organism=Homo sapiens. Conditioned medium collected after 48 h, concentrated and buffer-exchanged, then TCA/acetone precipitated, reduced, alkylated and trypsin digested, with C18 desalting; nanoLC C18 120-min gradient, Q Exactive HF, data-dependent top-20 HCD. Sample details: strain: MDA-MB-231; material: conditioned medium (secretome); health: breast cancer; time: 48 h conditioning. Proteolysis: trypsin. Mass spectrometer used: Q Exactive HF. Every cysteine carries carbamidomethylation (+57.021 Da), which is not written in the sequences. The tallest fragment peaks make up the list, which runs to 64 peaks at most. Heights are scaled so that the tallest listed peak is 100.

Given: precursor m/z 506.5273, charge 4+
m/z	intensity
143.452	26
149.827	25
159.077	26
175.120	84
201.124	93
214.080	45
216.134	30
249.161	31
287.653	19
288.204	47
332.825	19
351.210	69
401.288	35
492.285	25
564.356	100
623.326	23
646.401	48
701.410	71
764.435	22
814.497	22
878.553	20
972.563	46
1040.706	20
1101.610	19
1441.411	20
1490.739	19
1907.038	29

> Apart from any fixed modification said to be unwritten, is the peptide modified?
No, nothing to report.

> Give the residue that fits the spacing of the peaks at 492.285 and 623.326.
Difference 131.041, in line with methionine (M) (residue mass 131.040).

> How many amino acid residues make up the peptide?
Peptide length = 17 residues.

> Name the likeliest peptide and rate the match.
SKIYMADLESALHYILR (prob. 0.99)

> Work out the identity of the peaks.
y4 (564.356), y1 (175.120), y5 (701.410), y5 2+ (351.210), y2 (288.204), y8 (972.563), y3 (401.288), b2 (216.134), SA internal (159.077), b4 (492.285), b5 (623.326), y6 (814.497), y9 (1101.610)

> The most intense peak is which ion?
m/z 564.356 = y4; the last 4 residues (YILR), charge 1+.

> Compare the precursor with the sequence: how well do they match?
Theoretical m/z 506.5225; mass error +9.5 ppm.

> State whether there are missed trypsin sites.
No cut occurred after K2, so the count is 1.

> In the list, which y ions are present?
y1, y2, y3, y4, y5, y6, y8 and y9.